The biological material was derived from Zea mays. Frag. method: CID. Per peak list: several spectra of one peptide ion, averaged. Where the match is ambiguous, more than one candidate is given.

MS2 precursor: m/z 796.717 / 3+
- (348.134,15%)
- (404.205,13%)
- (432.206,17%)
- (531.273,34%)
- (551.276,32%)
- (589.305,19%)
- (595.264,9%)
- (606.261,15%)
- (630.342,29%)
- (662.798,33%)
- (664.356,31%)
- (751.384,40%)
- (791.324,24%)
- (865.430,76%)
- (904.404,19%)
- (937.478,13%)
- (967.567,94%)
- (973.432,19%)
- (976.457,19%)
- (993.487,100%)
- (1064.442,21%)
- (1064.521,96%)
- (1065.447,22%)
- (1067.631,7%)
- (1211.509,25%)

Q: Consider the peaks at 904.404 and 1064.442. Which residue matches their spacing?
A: For a gap of 160.038, the match is cysteine (C) with carbamidomethylation, with residue mass 160.031.

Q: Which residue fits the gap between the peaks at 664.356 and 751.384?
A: The residue matching the gap of 87.028 is serine (S), residue mass 87.032.

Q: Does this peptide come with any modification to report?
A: Yes (carbamidomethylation on C9).

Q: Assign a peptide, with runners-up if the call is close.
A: FSMPEQALC[+57.0215]FLAGANSIFAGEK (near certain, 99%)

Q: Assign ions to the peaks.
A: 404.205 y4, 551.276 y5, 664.356 y6, 751.384 y7, 865.430 y8, 993.487 y10, 1064.521 y11, 589.305 y12++, 791.324 b7, 904.404 b8, 1064.442 b9, 1211.509 b10, 976.457 y10-NH3, 348.134 b3-H2O, 1065.447 b9 isotope

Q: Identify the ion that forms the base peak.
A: m/z 993.487, ion y10, the last 10 residues (GANSIFAGEK), charge 1+.

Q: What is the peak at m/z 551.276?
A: For m/z 551.276, the assignment is y5: the last 5 residues (FAGEK), charge 1+.

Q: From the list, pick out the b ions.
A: b7, b8, b9 and b10.

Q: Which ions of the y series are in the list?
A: y4, y5, y6, y7, y8, y10, y11 and y12.